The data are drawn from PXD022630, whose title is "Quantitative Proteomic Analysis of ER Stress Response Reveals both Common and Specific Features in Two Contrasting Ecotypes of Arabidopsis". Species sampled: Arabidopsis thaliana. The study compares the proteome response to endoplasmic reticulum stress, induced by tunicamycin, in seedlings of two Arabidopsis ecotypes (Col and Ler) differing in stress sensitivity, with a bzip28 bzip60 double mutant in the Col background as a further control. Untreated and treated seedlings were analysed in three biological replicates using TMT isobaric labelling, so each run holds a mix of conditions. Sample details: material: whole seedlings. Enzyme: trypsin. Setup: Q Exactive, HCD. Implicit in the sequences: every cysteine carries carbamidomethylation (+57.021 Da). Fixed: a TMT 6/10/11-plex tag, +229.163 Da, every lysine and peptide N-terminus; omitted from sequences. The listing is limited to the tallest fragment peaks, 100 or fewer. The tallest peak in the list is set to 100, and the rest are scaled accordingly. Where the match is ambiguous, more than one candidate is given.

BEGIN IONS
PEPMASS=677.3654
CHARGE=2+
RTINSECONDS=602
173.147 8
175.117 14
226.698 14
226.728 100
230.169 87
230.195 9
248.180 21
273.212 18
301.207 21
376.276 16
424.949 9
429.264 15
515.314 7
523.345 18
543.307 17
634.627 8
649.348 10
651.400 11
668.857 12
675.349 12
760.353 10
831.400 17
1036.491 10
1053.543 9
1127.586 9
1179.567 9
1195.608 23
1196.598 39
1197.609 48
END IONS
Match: AQNCGAFK (99%)
Modified residues: only the fixed ones | Precursor mass error: -8.4 ppm | Backbone bonds with an ion: 7 of 7 | Residues the ladder does not order: none
Assignments: y1 (376.276) | y2 (523.345) | y4 (651.400) | y7 (1053.543) | b1 (301.207) | b2 (429.264) | b3 (543.307) | b5 (760.353) | b6 (831.400) | y7-NH3 (1036.491) | a1 (273.212) | a3 (515.314) | precursor-NH3 2+ (668.857) | whole tag (230.169)